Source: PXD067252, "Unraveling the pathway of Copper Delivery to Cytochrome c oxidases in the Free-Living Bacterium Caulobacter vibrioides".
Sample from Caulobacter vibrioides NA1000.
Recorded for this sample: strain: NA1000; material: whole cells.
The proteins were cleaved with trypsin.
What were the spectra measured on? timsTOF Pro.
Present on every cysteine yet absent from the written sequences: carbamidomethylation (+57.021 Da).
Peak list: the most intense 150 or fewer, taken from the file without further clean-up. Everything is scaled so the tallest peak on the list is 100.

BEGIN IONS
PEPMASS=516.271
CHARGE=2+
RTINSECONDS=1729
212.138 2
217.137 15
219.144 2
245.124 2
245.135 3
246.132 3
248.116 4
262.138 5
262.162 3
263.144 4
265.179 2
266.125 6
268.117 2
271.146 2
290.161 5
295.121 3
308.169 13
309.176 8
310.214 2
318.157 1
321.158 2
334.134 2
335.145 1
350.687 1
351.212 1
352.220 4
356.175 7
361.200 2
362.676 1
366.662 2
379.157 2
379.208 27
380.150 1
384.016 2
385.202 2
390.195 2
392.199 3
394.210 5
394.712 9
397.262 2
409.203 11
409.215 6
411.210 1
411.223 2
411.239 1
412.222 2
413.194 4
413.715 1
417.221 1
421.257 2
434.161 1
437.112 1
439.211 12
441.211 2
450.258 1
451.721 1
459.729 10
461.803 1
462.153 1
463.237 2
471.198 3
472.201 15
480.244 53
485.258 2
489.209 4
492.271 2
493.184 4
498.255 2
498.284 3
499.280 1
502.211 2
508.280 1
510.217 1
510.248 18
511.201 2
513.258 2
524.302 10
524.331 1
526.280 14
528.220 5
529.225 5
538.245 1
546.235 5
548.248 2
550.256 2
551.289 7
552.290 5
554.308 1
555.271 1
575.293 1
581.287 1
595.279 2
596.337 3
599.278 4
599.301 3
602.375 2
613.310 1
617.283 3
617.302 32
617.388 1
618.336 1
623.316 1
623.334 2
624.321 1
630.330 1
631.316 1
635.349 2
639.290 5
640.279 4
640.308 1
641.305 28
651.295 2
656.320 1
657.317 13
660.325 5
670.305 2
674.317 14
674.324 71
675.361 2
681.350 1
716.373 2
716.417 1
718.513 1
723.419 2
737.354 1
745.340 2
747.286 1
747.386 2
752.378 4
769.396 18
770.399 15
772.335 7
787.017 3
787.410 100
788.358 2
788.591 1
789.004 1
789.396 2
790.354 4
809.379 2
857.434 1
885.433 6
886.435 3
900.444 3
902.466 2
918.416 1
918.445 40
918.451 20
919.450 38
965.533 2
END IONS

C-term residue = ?
Lysine, written K.

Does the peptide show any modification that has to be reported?
No, none.

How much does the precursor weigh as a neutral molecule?
With 1.00728 as the proton mass, (m/z − 1.00728) × 2 = 1030.527 Da.

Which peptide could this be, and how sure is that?
LMLGHAFDK
Match probability: 99%
Not ruled out: none close

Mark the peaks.
y2 (262.14), y3 (409.20), y4 (480.24), y5 (617.30), y6 (674.32), y7 (787.41), y7²⁺ (394.21), y8 (918.45), y8²⁺ (459.73), b2 (245.14), b6 (623.33), b8 (885.43), y5-H2O (599.30), y6-H2O (656.32), y7-H2O (769.40), y7-H2O²⁺ (385.20), y8-H2O (900.44), b7-H2O (752.38), a2 (217.14), a8 (857.43), int(GHA) (266.13), int(LGH) (308.17), int(LGHA) (379.21), int(GHAF) (413.19), int(MLGH) (439.21), int(HAFD) (471.20), y7-H2O M+1 (770.40), b8 M+1 (886.44)

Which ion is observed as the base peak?
For m/z 787.410, the assignment is y7: the last 7 residues (LGHAFDK), charge 1+.

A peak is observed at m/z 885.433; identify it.
m/z 885.433 is due to b8, that is, the first 8 residues (LMLGHAFD), charge 1+.

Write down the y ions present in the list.
y2, y3, y4, y5, y6, y7 and y8.

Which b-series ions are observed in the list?
b2, b6 and b8.